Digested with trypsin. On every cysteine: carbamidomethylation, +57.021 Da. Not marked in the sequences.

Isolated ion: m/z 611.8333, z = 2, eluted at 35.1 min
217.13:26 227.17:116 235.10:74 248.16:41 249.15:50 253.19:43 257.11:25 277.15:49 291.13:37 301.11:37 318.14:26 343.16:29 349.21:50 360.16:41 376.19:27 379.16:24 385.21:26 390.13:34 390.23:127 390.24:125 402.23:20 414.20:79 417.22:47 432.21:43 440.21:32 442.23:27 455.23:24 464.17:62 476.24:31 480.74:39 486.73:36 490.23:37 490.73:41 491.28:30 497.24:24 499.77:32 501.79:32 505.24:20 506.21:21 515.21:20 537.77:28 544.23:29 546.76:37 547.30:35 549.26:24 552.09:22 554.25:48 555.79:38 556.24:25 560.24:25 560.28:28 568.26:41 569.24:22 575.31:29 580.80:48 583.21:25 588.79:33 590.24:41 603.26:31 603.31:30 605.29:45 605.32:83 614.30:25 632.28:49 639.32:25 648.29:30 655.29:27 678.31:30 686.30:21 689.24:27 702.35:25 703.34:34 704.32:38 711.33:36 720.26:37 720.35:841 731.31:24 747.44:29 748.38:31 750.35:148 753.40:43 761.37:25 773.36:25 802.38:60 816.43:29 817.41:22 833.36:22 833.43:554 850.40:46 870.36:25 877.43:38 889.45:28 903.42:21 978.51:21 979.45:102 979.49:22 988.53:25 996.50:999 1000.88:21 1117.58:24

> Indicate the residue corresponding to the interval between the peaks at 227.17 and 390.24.
The separation is 163.07, consistent with tyrosine (Y) at residue mass 163.06.

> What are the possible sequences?
1) LIYLDNAATTK | 0.99

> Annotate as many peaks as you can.
227.17: b2 | 248.16: y2 | 301.11: int. DNA | 349.21: y3 | 390.24: b3 | 402.23: y4-H2O | 414.20: int. LDNA | 417.22: y8++ | 490.23: y9-NH3++ | 491.28: y5 | 605.32: y6 | 702.35: y7-H2O | 720.35: y7 | 833.43: y8 | 979.45: y9-NH3 | 996.50: y9